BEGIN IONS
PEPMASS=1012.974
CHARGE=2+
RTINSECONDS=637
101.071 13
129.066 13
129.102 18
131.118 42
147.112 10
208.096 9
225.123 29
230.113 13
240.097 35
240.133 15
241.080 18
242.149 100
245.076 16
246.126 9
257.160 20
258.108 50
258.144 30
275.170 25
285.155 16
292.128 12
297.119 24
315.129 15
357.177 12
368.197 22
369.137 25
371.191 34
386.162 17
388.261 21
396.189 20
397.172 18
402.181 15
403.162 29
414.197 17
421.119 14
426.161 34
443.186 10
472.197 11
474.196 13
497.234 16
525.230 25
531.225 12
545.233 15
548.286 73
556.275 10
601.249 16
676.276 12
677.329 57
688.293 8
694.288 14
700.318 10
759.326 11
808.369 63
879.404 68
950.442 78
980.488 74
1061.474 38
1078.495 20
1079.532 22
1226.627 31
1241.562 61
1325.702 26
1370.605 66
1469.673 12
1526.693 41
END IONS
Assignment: IQEQGVEYQAAMEC(cam)LQK
Match probability: 0.99
PTMs: carbamidomethylation on C14; Bond coverage: 14 of 16; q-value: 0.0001; Neutral mass: 2023.933 Da; Order taken from the database: I1-Q2, C14-L15
Peak labels: y1 at 147.112 | y2 at 275.170 | y4 at 548.286 | y5 at 677.329 | y6 at 808.369 | y7 at 879.404 | y8 at 950.442 | y9 at 1078.495 | y10 at 1241.562 | y11 at 1370.605 | y12 at 1469.673 | y13 at 1526.693 | b2 at 242.149 | b3 at 371.191 | b5 at 556.275 | y1-H2O at 129.102 | y2-H2O at 257.160 | y2-NH3 at 258.144 | y9-NH3 at 1061.474 | b2-NH3 at 225.123 | internal-QE-CO at 230.113 | internal-QE-H2O at 240.097 | internal-QE at 258.108 | internal-QGV at 285.155 | internal-YQ at 292.128 | internal-EQG-H2O at 297.119 | internal-EQG at 315.129 | internal-C(cam)LQ at 402.181 | internal-EC(cam)L at 403.162 | internal-EQGV at 414.197 | internal-MEC(cam) at 421.119 | internal-QEQG at 443.186 | internal-EC(cam)LQ at 531.225 | Q immonium at 101.071

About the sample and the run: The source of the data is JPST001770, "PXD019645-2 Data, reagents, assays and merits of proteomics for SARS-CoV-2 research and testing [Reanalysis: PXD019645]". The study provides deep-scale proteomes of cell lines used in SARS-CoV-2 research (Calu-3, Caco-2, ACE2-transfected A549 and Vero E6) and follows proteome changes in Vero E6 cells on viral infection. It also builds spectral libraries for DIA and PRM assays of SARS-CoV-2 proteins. Digestion of the proteins employed trypsin. For these measurements the instrument was Orbitrap Fusion Lumos.